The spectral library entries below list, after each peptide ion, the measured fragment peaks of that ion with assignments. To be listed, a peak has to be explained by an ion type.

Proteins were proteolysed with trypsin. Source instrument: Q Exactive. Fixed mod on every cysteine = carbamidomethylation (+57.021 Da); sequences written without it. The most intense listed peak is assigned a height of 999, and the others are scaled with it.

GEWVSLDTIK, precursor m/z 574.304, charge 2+
159.092 / 999 [Imm-W]
676.389 / 774 [y6]
775.456 / 524 [y7]
258.160 / 212 [int(WV-CO)]
159.077 / 173 [a2]
417.198 / 159 [int(SLDT)]
961.535 / 154 [y8]
361.245 / 131 [y3]
86.097 / 128 [Imm-L/I]
589.357 / 110 [y5]
147.113 / 105 [y1]
373.150 / 98 [b3]
187.072 / 96 [b2]
476.272 / 94 [y4]
260.197 / 77 [y2]
944.508 / 63 [y8-NH3]
658.379 / 57 [y6-H2O]
757.447 / 56 [y7-H2O]
201.123 / 54 [int(SL)]
316.150 / 50 [int(SLD)]
129.103 / 44 [y1-H2O]
102.056 / 44 [Imm-E]
130.086 / 43 [y1-NH3]
84.081 / 43 [Imm-K-NH3]
330.166 / 41 [int(LDT)]
286.156 / 40 [int(WV)]
312.155 / 38 [int(LDT-H2O)]
355.140 / 36 [b3-H2O]
217.083 / 35 [int(DT)]
173.129 / 25 [int(SL-CO)]
84.045 / 22 [Imm-E-H2O]
458.261 / 16 [y4-H2O]
187.144 / 16 [int(TI-CO)]
215.139 / 12 [int(TI)]
Confidence: confident, 99%

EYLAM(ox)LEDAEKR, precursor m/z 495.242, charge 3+
747.364 / 999 [y6]
860.449 / 932 [y7]
136.076 / 760 [Imm-Y]
618.321 / 693 [y5]
175.119 / 451 [y1]
104.053 / 443 [Imm-M]
265.118 / 423 [a2]
503.291 / 357 [y4]
1014.523 / 357 [y9-CH4SO]
303.215 / 280 [y2]
1007.484 / 242 [y8]
332.165 / 163 [int(LAM(ox))]
539.766 / 149 [y9++]
430.729 / 140 [y7++]
388.187 / 119 [b3-H2O]
Confidence: confident, 99%